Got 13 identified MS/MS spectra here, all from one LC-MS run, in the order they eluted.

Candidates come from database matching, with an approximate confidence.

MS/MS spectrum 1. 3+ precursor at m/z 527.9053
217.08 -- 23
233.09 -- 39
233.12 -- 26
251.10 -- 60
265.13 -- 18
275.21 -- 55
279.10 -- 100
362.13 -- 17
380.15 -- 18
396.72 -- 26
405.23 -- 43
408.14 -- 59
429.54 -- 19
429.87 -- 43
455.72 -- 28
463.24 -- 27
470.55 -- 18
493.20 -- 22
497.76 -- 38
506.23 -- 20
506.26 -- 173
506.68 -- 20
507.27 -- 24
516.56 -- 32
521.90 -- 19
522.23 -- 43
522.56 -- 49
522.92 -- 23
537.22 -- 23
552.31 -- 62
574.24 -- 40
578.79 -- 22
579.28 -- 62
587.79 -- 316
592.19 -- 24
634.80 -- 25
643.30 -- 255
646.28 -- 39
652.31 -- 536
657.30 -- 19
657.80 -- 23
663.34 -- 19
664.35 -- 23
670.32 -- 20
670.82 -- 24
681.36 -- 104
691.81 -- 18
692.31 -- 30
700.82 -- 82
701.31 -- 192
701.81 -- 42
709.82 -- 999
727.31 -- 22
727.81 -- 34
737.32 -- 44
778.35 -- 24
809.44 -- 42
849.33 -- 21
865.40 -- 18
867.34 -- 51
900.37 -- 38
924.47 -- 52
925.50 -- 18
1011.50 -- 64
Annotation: y2 = 275.21, y4 = 552.31, y5 = 681.36, y6 = 809.44, y6++ = 405.23, y7 = 924.47, y8 = 1011.50, y8++ = 506.26, y9++ = 587.79, y10++ = 652.31, y11++ = 709.82, b2 = 279.10, b3 = 408.14, y5-H2O = 663.34, y6-NH3++ = 396.72, y8-NH3++ = 497.76, y9-H2O++ = 578.79, y9-NH3++ = 579.28, y10-H2O++ = 643.30, y11-H2O++ = 700.82, y11-NH3++ = 701.31, a2 = 251.10, a3 = 380.15, p-H2O+++ = 521.90, p-NH3+++ = 522.23, p-NH3+++ iso1 = 522.56
Assignment: YDEYSDKENYKK (firm)
Explained intensity: 77% | Bonds covered: 9 of 11

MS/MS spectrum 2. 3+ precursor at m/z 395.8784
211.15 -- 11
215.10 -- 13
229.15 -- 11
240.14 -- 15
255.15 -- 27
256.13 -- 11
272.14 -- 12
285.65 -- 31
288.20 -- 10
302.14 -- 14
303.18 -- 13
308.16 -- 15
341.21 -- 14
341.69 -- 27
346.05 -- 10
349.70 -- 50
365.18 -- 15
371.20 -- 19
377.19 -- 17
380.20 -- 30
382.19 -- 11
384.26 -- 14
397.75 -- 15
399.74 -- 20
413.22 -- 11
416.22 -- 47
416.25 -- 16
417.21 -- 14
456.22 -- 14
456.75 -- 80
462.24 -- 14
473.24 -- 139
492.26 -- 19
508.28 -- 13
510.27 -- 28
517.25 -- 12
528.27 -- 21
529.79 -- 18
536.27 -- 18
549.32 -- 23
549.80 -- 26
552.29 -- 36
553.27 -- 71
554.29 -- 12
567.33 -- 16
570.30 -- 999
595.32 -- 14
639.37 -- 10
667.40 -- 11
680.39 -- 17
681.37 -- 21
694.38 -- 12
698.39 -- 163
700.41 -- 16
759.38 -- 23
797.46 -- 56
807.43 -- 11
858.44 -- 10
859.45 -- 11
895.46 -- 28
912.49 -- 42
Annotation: y4 = 416.22, y5 = 473.24, y6 = 570.30, y6++ = 285.65, y7 = 698.39, y7++ = 349.70, y8 = 797.46, y9 = 912.49, y9++ = 456.75, y11++ = 549.80, y2-NH3 = 255.15, y5-NH3 = 456.22, y6-H2O = 552.29, y6-NH3 = 553.27, y7-H2O = 680.39, y7-NH3 = 681.37, y9-NH3 = 895.46, b3-H2O = 256.13, b8-NH3++ = 377.19, int. SVD = 302.14
Assignment: SSVDVKPGSGPR (firm)
Explained intensity: 75% | Bonds covered: 7 of 11

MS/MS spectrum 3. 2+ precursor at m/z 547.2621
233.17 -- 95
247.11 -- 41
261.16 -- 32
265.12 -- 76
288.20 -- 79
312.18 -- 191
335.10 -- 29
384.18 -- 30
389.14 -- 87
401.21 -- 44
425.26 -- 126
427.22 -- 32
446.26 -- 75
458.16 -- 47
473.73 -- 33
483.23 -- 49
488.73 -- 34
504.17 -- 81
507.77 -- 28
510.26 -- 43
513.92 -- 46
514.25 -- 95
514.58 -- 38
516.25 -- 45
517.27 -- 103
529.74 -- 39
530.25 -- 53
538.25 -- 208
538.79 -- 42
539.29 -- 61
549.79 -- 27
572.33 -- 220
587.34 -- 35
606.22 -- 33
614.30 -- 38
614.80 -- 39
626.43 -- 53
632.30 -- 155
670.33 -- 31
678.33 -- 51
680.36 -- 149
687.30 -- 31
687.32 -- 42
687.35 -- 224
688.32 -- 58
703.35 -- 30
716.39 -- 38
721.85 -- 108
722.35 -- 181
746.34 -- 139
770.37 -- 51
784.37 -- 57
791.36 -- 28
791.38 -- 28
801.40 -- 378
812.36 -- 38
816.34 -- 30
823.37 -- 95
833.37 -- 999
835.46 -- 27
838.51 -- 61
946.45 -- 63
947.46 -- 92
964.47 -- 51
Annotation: y2 = 288.20, y4 = 517.27, y5 = 632.30, y6 = 746.34, y7 = 833.37, y8 = 946.45, y8++ = 473.73, b2 = 261.16, y7-NH3 = 816.34, a2 = 233.17
Assignment: FLSNDNDLR (good)
Explained intensity: 31% | Bonds covered: 6 of 8 | Protein match: Probable potassium transport system protein Kup (kup, A0A444W5D2)

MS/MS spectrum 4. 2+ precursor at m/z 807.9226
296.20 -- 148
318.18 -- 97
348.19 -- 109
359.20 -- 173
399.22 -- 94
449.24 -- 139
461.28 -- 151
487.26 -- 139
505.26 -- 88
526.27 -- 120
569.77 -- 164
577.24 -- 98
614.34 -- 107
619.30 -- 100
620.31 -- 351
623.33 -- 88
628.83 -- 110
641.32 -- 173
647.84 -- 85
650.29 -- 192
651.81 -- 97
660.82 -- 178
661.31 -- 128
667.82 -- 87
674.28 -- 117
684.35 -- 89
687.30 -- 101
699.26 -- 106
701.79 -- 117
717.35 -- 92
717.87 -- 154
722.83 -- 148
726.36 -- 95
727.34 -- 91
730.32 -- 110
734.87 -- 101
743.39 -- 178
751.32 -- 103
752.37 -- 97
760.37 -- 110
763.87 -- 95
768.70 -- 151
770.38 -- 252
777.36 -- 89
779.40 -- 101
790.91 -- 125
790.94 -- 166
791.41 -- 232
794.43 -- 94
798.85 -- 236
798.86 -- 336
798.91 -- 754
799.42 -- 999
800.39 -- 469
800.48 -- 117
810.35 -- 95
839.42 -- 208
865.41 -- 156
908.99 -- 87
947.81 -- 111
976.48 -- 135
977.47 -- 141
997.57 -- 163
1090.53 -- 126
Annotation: y4 = 505.26, y5 = 619.30, y12++ = 743.39, b6 = 770.38, b10++ = 620.31, b11++ = 684.35, b12++ = 734.87, y4-H2O = 487.26, b5-H2O = 623.33, b6-H2O = 752.37, b12-NH3++ = 726.36, p-H2O++ = 798.91, p-NH3++ = 799.42
Assignment: ENQRIELLNEQTK (firm)
Explained intensity: 32% | Bonds covered: 7 of 12 | Protein match: Phosphomethylpyrimidine synthase (thiC, A0AAC9CY83)

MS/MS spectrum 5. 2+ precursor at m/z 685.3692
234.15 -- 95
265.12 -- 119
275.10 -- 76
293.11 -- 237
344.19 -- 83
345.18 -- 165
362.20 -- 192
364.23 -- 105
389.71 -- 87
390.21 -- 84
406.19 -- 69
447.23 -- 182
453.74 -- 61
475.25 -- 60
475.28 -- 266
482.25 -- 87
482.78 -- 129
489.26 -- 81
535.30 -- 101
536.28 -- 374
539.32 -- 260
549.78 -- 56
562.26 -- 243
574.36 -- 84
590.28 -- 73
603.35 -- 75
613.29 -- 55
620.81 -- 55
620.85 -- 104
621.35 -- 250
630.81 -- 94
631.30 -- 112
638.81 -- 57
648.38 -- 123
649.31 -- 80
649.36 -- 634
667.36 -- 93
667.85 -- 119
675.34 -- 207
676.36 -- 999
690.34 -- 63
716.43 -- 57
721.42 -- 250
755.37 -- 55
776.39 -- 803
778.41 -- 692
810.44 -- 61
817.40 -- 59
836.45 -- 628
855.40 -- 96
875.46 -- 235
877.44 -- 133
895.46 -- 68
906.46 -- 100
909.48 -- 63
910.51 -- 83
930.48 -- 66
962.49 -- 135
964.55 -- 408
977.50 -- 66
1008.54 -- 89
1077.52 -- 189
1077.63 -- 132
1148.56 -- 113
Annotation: y2 = 234.15, y3 = 362.20, y4 = 475.28, y5 = 574.36, y6 = 721.42, y7 = 836.45, y8 = 964.55, y8++ = 482.78, y9 = 1077.63, y9++ = 539.32, y10++ = 620.85, b2 = 293.11, b3 = 406.19, b5 = 649.31, b7 = 895.46, b8 = 1008.54, y3-H2O = 344.19, y3-NH3 = 345.18, b2-H2O = 275.10, b7-H2O = 877.44, a2 = 265.12, p-H2O++ = 676.36, int. DFVL = 475.25
Assignment: EYLKDFVLQSK (firm)
Explained intensity: 43% | Bonds covered: 9 of 10

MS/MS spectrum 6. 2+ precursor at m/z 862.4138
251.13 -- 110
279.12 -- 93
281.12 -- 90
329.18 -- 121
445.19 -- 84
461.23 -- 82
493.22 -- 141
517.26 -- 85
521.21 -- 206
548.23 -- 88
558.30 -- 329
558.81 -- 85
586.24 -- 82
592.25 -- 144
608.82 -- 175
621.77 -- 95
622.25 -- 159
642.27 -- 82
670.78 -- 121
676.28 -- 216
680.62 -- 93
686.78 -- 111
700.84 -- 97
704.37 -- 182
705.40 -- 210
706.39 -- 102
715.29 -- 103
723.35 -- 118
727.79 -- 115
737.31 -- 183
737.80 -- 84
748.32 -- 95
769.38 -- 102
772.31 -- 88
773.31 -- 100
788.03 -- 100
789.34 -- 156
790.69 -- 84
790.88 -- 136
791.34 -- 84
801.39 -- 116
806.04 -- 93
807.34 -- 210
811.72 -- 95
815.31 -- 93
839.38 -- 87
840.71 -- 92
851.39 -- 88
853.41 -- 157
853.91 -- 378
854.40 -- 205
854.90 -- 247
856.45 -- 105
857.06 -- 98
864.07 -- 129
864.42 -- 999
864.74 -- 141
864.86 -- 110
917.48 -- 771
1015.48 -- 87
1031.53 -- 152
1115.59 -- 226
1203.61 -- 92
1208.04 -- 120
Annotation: y6 = 705.40, y8 = 917.48, y9 = 1031.53, y11 = 1203.61, y14++ = 723.35, b2 = 279.12, b5 = 521.21, b6 = 592.25, b8 = 807.34, b7-NH3 = 676.28, b8-H2O = 789.34, a5 = 493.22, p-H2O++ = 853.41, p-NH3++ = 853.91
Assignment: FMNGAATNPDFNVVAR (good)
Explained intensity: 31% | Bonds covered: 6 of 15 | Protein match: Xylose isomerase (xylA, A0A444VT62)

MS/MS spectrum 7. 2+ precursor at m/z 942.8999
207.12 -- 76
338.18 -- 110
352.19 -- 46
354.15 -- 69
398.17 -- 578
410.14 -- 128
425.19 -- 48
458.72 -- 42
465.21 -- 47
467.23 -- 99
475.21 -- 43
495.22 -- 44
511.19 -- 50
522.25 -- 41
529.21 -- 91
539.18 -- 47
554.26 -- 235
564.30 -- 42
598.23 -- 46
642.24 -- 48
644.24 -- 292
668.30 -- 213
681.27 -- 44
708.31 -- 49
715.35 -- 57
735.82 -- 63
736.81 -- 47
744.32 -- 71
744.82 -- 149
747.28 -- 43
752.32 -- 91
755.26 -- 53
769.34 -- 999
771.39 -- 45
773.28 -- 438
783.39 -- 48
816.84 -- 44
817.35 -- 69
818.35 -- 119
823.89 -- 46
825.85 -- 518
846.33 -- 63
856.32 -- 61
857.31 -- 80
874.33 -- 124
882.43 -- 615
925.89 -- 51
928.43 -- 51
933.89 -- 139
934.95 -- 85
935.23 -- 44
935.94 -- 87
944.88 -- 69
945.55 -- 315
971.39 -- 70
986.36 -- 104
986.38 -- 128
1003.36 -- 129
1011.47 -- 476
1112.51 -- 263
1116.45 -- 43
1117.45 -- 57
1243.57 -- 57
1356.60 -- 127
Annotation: y2 = 338.18, y3 = 467.23, y4 = 554.26, y5 = 668.30, y6 = 769.34, y7 = 882.43, y8 = 1011.47, y9 = 1112.51, y11 = 1356.60, y12++ = 744.32, y13++ = 825.85, b3 = 398.17, b4 = 529.21, b5 = 644.24, b6 = 773.28, b7 = 874.33, b8 = 1003.36, b9 = 1116.45, y6-NH3 = 752.32, y13-H2O++ = 816.84, b6-H2O = 755.26, b7-H2O = 856.32, a7 = 846.33, p-H2O++ = 933.89, int. YMD = 410.14, int. YMDE = 539.18, b9 iso1 = 1117.45
Assignment: SFYMDETEITNSEYR (firm)
Explained intensity: 70% | Bonds covered: 12 of 14 | Protein match: GldK (pkn1_2, A0A1G5KD68)

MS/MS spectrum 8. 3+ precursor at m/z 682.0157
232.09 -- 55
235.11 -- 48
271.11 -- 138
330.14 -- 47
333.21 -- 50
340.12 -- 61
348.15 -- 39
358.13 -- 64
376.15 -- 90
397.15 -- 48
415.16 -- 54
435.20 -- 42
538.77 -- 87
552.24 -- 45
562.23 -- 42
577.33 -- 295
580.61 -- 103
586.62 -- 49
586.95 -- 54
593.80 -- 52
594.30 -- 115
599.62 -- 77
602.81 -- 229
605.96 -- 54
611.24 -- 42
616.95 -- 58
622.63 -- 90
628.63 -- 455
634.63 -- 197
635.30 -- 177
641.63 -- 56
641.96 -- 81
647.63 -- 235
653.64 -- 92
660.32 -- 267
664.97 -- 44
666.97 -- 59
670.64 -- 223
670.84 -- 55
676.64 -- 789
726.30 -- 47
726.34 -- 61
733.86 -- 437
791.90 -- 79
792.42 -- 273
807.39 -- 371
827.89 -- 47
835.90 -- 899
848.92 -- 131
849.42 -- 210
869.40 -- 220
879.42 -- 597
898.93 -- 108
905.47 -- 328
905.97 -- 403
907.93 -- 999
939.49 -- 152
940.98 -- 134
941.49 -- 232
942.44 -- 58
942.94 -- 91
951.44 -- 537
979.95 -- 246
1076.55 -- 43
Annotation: y7 = 869.40, y7++ = 435.20, y11++ = 670.84, y13++ = 791.90, y14++ = 848.92, y15++ = 905.47, y16++ = 940.98, y14++ iso1 = 849.42, y15++ iso1 = 905.97, y16++ iso1 = 941.49
Assignment: YALNIETEKLPADFYEK (good)
Explained intensity: 16% | Bonds covered: 6 of 16

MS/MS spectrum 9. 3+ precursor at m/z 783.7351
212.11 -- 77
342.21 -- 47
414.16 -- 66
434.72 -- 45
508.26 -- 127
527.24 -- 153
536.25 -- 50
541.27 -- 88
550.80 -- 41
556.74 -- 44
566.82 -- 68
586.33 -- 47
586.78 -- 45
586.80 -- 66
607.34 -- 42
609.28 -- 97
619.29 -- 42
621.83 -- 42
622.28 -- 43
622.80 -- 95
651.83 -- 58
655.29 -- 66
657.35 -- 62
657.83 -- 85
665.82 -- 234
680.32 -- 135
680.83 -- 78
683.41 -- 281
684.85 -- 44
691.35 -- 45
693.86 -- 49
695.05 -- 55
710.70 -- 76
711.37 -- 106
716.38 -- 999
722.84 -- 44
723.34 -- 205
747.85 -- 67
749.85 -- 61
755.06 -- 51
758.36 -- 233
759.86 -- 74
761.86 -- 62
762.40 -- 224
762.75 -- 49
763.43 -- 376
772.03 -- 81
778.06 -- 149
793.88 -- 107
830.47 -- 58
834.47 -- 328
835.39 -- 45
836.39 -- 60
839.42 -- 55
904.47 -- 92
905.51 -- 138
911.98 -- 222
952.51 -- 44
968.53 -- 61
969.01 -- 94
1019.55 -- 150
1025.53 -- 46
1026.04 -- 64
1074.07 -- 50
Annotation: y5 = 607.34, y7 = 763.43, y8 = 834.47, y9 = 905.51, y10 = 1019.55, y11++ = 566.82, y14++ = 762.40, y17++ = 911.98, y18++ = 968.53, y19++ = 1025.53, y20++ = 1074.07, y20+++ = 716.38, b4 = 414.16, b5 = 527.24, b11++ = 609.28, b12++ = 665.82, b13++ = 722.84, b14++ = 758.36, b15++ = 793.88, b14-NH3++ = 749.85, p-NH3+++ = 778.06, int. PM[+15.9949]FLN = 619.29, y19++ iso1 = 1026.04
Assignment: SDPNIGKNPM[+15.9949]FLNAAGVFDVVK (firm)
Explained intensity: 57% | Bonds covered: 11 of 21
Likely also present: FFRPGYAIEYDYFPPTQLK [z=3] - y6 = 683.41, y7 = 830.47, b7 = 839.42, b8 = 952.51

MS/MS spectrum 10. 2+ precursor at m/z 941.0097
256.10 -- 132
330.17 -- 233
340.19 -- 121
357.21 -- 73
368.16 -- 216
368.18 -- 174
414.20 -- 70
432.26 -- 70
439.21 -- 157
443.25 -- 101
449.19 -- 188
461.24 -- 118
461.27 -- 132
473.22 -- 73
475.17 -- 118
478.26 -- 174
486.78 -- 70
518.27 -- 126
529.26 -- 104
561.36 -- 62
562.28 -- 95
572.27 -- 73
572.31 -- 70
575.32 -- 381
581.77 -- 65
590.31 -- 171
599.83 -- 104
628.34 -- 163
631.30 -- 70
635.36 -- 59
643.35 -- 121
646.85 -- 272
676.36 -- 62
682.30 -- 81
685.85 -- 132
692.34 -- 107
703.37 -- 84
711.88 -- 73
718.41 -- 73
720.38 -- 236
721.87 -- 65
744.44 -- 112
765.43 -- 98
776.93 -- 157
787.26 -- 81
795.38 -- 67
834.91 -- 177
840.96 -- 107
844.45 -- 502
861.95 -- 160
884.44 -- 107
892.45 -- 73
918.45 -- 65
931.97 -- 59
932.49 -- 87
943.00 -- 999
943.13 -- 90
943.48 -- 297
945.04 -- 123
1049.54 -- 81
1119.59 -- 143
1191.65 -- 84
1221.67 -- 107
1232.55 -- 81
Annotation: y4 = 478.26, y5 = 575.32, y6 = 676.36, y8 = 844.45, y9++ = 486.78, y15++ = 840.96, b3 = 330.17, b4 = 443.25, b5 = 590.31, y4-NH3 = 461.24, b5-H2O = 572.31, b6-H2O = 643.35, p-NH3++ = 932.49
Assignment: SIELFATFKPATPFSPK (firm)
Explained intensity: 25% | Bonds covered: 9 of 16

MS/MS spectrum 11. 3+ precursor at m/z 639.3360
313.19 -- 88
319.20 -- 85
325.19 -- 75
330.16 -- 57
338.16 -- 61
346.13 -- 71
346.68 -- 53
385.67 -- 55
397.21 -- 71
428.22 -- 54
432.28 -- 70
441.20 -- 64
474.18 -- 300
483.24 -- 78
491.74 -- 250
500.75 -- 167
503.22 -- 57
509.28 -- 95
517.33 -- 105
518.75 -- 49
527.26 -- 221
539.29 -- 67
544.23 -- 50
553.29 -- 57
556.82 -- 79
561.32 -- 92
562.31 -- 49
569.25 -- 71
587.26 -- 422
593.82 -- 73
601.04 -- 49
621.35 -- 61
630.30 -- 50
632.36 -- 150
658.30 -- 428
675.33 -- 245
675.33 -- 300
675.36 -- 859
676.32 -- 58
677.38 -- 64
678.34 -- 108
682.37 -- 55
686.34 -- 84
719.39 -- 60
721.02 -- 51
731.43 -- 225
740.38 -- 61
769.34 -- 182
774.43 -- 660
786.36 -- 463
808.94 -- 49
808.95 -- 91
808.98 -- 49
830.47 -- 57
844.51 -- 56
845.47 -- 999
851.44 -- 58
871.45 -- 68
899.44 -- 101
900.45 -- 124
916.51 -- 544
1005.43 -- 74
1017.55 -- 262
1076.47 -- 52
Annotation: y3 = 319.20, y4 = 432.28, y5 = 561.32, y6 = 675.36, y7 = 774.43, y8 = 845.47, y9 = 916.51, y10 = 1017.55, y10++ = 509.28, b4 = 474.18, b5 = 587.26, b6 = 658.30, b7 = 786.36, b8 = 899.44, y11-H2O++ = 556.82, b5-H2O = 569.25, a6 = 630.30, a8 = 871.45, int. QLA = 313.19
Assignment: TDEQLAQITAAVNELTAK (firm)
Explained intensity: 58% | Bonds covered: 12 of 17

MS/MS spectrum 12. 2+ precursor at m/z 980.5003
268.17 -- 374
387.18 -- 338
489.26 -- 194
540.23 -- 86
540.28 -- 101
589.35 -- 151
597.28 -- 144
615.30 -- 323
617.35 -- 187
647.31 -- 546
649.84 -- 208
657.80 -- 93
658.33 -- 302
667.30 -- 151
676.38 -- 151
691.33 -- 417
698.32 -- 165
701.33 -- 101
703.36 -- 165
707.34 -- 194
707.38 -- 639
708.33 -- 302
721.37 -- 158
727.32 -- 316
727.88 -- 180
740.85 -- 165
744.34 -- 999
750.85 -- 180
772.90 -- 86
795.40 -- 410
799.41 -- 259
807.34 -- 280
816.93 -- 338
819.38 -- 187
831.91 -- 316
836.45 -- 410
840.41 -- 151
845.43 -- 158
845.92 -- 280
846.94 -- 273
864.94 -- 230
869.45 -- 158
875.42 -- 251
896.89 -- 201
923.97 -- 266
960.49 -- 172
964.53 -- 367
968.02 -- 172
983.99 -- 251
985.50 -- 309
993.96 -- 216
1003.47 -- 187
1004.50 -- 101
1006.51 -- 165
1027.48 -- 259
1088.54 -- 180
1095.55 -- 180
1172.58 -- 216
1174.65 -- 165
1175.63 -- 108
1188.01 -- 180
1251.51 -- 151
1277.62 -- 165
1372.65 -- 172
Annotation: y5 = 589.35, y8 = 1004.50, b6 = 615.30, b7 = 744.34, b6-H2O = 597.28
Assignment: VSADLEELVDWNLIESK (good)
Explained intensity: 11% | Bonds covered: 4 of 16

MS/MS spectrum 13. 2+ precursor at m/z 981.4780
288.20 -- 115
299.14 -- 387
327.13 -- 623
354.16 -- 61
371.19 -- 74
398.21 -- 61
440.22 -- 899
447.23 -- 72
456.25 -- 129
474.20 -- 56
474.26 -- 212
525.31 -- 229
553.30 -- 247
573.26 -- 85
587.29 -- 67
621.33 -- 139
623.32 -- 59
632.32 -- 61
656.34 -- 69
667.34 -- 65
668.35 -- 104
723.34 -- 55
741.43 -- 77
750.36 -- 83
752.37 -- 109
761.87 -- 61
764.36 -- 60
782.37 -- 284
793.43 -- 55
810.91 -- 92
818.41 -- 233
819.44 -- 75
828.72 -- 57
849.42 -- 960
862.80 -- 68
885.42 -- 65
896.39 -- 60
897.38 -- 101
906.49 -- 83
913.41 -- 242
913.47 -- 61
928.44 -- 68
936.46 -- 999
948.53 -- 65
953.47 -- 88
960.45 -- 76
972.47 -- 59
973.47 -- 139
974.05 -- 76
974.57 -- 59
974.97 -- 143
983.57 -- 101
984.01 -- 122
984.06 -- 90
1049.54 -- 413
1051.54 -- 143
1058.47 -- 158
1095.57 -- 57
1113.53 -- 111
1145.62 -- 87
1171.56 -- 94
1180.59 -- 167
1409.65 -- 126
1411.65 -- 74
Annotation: y2 = 288.20, y4 = 474.26, y5 = 621.33, y6 = 752.37, y7 = 849.42, y8 = 936.46, y9 = 1049.54, y10 = 1180.59, y12 = 1409.65, y13++ = 761.87, y14++ = 818.41, b2 = 327.13, b3 = 440.22, b4 = 553.30, b5 = 667.34, b6 = 782.37, b7 = 913.41, b9 = 1113.53, b6-H2O = 764.36, b7-NH3 = 896.39, a2 = 299.14, a4 = 525.31, a7 = 885.42, p-H2O++ = 972.47, int. LIND = 456.25, int. INDM = 474.20
Assignment: YYLINDMLSPMFADLR (firm)
Explained intensity: 69% | Bonds covered: 12 of 15

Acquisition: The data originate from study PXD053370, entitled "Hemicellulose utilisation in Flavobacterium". Sample origin: Flavobacterium sp. F52. Protein cleavage by trypsin. The measurements were made on Orbitrap Fusion.